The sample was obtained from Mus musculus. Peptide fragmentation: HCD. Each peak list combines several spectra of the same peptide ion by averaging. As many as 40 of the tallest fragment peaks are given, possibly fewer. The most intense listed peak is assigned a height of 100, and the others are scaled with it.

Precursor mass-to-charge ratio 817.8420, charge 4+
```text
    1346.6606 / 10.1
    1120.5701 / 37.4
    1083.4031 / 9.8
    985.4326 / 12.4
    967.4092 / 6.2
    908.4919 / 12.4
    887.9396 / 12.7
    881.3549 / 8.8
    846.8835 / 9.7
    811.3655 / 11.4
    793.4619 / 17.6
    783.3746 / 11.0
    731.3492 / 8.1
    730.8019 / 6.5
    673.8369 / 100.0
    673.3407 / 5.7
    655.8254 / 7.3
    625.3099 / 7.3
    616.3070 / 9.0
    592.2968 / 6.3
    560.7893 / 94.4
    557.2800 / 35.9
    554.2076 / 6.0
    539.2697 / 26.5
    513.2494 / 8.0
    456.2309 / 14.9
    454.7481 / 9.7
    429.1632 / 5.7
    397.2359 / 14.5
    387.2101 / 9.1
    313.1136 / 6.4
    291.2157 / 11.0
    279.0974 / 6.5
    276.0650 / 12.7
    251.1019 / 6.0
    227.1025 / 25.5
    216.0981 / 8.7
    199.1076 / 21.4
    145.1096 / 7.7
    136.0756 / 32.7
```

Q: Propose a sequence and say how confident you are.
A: [+144.1021]-QNS[+79.9663]TPESDYDNTAC[+57.0215]DPEPDDTGSTRK[+144.1021]
Confidence: 90%
Could also be: [+144.1021]-QNST[+79.9663]PESDYDNTAC[+57.0215]DPEPDDTGSTRK[+144.1021] (5%)
The site of the modification is ambiguous.

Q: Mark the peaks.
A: 136.0756 [immonium Y]; 145.1096 [cleaved tag]; 199.1076 [int(TP)]; 216.0981 [int(NT)]; 227.1025 [int(PE)]; 251.1019 [int(DY-CO)]; 276.0650 [int(C[+57.0215]D)]; 279.0974 [int(DY)]; 291.2157 [y(1)]; 387.2101 [b(2)]; 397.2359 [y(6)++]; 429.1632 [int(PESD)]; 454.7481 [y(7)++]; 456.2309 [b(3)-H3PO4]; 554.2076 [b(3)]; 557.2800 [b(4)-H3PO4]; 560.7893 [y(9)++]; 616.3070 [y(10)-H2O++]; 625.3099 [y(10)++]; 673.8369 [y(11)++]; 731.3492 [y(12)++]; 783.3746 [b(6)-H3PO4]; 793.4619 [y(6)]; 811.3655 [y(13)++]; 846.8835 [y(14)++]; 881.3549 [b(6)]; 908.4919 [y(7)]; 985.4326 [b(8)-H3PO4]; 1083.4031 [b(8)]; 1120.5701 [y(9)]; 1346.6606 [y(11)]

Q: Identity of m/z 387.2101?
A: m/z 387.2101 is due to b(2), that is, the first 2 residues (QN), charge 1+.